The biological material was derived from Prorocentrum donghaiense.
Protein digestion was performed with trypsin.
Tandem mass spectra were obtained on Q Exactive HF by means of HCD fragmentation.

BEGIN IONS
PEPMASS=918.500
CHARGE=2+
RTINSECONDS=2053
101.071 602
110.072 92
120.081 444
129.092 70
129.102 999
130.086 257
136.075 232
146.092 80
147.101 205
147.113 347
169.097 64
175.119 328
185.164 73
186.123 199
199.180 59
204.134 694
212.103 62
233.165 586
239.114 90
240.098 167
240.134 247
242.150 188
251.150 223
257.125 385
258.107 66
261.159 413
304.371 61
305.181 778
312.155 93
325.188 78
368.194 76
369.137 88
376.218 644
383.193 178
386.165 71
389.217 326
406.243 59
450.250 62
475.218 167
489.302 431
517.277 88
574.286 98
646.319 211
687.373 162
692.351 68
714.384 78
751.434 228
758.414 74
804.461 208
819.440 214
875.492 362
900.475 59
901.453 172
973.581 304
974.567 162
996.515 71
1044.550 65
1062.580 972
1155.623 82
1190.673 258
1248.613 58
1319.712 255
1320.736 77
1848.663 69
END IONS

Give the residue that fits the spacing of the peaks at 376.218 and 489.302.
gap=113.084; residue=leucine or isoleucine (L/I); residue mass=113.084

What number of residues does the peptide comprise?
It contains 16 residues.

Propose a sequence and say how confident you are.
- FLQQEKPVDYVLATGK (0.99)

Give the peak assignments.
147.113: y1 | 204.134: y2 | 305.181: y3 | 376.218: y4 | 489.302: y5 | 751.434: y7 | 1062.580: y10 | 1190.673: y11 | 1319.712: y12 | 261.159: b2 | 389.217: b3 | 517.277: b4 | 646.319: b5 | 1248.613: b10 | 129.102: y1-18 | 130.086: y1-17 | 186.123: y2-18 | 233.165: a2 | 240.098: int(QE-18) | 242.150: int(LQ) | 257.125: int(QQ) | 258.107: int(QE) | 312.155: int(PVD) | 386.165: int(QQE) | 475.218: int(PVDY) | 574.286: int(PVDYV) | 687.373: int(PVDYVL) | 101.071: Q immonium | 120.081: F immonium | 136.075: Y immonium

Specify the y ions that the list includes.
y1, y2, y3, y4, y5, y7, y10, y11 and y12.

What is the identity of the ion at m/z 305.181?
The signal at m/z 305.181 corresponds to y3, namely the last 3 residues (TGK), charge 1+.

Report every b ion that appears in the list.
b2, b3, b4, b5 and b10.